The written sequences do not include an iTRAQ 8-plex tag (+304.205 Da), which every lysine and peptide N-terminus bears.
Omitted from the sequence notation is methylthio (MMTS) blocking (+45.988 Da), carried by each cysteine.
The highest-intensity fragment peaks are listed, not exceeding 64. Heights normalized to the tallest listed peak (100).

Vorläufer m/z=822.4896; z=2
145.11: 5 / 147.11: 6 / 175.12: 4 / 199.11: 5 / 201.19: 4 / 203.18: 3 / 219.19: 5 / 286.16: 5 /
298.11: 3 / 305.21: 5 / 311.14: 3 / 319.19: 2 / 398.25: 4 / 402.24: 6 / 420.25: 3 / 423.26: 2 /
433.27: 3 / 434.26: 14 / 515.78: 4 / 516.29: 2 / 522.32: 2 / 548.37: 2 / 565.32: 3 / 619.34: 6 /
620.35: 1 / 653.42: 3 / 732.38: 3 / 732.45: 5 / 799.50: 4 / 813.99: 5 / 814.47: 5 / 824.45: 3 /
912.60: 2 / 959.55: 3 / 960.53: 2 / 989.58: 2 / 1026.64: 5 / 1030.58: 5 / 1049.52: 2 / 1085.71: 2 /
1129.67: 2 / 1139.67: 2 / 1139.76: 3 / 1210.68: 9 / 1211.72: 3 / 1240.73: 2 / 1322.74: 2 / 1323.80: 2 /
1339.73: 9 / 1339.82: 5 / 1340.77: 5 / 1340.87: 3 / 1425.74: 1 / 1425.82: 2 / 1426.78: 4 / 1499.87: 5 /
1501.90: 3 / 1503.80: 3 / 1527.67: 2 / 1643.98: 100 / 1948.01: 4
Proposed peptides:
1. EANLLNAVIVQR | confident
Matched intensity: 49%; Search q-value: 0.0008; Protein: NSFL1 cofactor p47 (NSFL1C, Q9UNZ2); Position in protein: 357-368; Species: Homo sapiens; Observed mass: 1642.965 Da; Residues whose order the peaks leave open: L4-N6, V10-Q11
Fragment ions: y1+ at 175.12; y3+ at 402.24; y10+ at 1139.67; b1+ at 434.26; b3+ at 619.34; b6+ at 959.55; b7+ at 1030.58; b8+ at 1129.67; b10-H2O+ at 1323.80; precursor-NH3++ at 813.99; precursor+ at 1643.98; tag ion at 305.21

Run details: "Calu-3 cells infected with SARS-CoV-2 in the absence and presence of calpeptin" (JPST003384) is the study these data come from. Taxon: Homo sapiens. Sample details: strain: Calu-3; material: cells. Digestion protease: trypsin. Note that the instrument was TripleTOF 5600.